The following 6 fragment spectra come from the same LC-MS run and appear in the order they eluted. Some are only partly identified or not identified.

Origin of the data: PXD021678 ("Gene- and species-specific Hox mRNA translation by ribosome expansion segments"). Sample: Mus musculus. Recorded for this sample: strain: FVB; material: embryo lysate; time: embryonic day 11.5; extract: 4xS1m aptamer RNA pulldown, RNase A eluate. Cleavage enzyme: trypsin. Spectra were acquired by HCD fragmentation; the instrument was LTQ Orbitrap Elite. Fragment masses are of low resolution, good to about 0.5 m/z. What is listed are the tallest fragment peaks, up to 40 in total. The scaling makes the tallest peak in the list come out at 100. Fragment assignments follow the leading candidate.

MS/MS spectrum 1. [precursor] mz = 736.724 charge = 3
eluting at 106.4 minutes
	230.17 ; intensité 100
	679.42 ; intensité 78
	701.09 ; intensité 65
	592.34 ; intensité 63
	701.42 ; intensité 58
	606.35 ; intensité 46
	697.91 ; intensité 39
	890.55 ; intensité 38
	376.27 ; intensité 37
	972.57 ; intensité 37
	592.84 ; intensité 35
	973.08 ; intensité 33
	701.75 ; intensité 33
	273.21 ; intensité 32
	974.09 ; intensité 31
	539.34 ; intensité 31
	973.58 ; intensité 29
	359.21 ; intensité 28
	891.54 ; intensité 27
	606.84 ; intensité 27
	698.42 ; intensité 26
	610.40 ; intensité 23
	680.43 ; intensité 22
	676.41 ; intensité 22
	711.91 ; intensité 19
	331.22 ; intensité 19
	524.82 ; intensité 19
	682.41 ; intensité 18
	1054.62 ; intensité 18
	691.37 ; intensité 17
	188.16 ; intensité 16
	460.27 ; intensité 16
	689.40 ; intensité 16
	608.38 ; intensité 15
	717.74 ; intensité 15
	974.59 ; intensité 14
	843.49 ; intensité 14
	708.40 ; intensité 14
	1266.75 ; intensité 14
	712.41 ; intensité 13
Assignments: nothing assigned
Assignment: unassigned

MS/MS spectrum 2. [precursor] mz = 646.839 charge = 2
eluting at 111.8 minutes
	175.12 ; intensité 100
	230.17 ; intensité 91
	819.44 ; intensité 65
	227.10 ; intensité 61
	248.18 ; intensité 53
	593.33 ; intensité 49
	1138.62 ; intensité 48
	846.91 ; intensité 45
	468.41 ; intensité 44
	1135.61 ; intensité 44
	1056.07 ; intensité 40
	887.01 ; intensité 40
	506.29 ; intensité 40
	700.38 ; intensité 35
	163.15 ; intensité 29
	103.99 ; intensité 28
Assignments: {"175.12": "y1 +R", "700.38": "y6", "506.29": "b2 +[+229.1629]-FE", "593.33": "b3 +S", "819.44": "b5 +PE"}
Assignment: [+229.1629]-FESPEVAER (strong, 85%)
Formula: C54[13C]4H90N13[15N]O19
Stretches of unproven order: F1-E2, P4-E5, V6-E8

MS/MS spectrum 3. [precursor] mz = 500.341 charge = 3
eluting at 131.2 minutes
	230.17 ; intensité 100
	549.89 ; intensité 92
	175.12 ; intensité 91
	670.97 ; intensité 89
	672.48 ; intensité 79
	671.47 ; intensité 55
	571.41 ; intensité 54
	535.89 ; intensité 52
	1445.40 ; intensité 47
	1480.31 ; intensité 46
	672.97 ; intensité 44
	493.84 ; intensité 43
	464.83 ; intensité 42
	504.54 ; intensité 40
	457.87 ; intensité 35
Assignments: nothing assigned
Assignment: unknown

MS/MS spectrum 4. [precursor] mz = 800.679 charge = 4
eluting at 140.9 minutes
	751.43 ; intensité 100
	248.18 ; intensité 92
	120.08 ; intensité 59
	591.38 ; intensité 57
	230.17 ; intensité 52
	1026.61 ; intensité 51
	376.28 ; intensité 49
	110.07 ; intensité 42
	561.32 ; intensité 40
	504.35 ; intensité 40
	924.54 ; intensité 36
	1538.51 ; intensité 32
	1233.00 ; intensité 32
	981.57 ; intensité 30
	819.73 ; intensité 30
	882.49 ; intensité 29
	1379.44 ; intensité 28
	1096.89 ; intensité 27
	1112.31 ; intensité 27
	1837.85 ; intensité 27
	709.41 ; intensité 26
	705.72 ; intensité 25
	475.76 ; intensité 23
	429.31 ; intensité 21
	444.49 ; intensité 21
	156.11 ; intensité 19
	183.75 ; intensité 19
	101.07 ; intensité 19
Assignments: nothing assigned
Assignment: unknown

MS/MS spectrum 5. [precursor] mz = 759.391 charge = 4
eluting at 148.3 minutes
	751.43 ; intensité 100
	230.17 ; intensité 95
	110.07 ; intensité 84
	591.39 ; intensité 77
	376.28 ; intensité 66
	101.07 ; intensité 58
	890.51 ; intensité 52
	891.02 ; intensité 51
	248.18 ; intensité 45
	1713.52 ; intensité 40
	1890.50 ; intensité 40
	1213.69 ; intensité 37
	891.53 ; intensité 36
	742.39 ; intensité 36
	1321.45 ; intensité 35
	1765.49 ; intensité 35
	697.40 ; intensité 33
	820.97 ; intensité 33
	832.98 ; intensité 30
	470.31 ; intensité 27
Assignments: nothing assigned
Assignment: none found

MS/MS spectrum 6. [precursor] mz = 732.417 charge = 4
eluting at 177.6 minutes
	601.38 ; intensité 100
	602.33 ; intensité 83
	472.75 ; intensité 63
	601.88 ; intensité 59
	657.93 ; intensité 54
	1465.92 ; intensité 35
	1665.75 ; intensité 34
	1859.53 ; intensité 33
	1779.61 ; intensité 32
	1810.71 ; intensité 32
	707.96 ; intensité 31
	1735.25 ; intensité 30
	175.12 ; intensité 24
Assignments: nothing assigned
Assignment: unidentified